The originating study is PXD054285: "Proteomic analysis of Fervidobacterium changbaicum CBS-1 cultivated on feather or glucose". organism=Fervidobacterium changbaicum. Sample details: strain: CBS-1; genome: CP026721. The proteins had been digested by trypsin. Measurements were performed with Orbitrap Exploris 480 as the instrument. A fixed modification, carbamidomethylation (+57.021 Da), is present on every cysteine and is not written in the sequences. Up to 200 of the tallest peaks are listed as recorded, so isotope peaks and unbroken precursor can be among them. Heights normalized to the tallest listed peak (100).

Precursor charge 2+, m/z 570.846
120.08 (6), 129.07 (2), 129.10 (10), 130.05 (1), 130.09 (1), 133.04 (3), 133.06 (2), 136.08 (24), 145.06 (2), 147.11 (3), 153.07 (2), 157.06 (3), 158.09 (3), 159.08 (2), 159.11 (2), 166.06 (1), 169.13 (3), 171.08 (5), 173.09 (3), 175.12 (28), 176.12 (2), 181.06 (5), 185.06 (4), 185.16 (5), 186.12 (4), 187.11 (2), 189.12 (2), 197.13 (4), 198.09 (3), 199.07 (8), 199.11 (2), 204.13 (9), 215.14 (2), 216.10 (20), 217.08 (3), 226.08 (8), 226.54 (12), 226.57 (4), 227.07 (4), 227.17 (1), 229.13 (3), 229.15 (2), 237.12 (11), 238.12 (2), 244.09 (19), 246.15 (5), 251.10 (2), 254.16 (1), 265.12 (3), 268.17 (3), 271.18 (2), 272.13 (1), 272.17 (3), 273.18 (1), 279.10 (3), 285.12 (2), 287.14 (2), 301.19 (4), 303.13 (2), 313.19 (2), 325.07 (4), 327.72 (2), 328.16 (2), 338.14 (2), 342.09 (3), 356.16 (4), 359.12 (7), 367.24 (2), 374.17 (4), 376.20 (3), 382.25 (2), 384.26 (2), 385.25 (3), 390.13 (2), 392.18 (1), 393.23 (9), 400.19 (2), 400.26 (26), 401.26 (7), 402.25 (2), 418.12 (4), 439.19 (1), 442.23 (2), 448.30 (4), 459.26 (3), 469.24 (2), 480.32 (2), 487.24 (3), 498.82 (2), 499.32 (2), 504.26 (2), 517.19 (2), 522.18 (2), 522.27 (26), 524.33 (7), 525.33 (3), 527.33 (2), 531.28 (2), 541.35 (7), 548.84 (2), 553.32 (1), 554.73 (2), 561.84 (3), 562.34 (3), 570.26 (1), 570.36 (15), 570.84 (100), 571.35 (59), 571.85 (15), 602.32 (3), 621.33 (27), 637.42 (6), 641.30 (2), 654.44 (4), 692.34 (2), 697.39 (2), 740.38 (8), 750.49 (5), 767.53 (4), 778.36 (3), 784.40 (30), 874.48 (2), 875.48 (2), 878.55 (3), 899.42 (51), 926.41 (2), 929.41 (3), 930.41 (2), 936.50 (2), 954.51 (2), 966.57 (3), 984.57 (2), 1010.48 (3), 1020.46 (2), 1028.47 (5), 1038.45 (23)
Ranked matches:
  SGTGAILPIRR	99%
Formula: C49H89N17O14 | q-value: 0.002 | Taxon: Fervidobacterium changbaicum | Observed mass: 1139.677 Da | Cleavage: one end was not made by the enzyme
Marked peaks: {"145.06": "b2", "158.09": "y1-NH3", "175.12": "y1", "176.12": "y1 13C", "285.12": "b4-H2O", "303.13": "b4", "327.72": "y5^2", "356.16": "b5-H2O", "374.17": "b5", "384.26": "y6^2", "448.30": "y8^2", "469.24": "b6-H2O", "487.24": "b6", "498.82": "y9^2", "499.32": "y9^2 13C", "524.33": "y4-NH3", "527.33": "y10^2", "541.35": "y4", "561.84": "p-H2O^2", "562.34": "p-NH3^2", "570.84": "p^2", "571.35": "p^2 13C", "571.85": "p^2 13C2", "637.42": "y5-NH3", "654.44": "y5", "697.39": "b8", "750.49": "y6-NH3", "767.53": "y6", "878.55": "y8-NH3", "966.57": "b10"}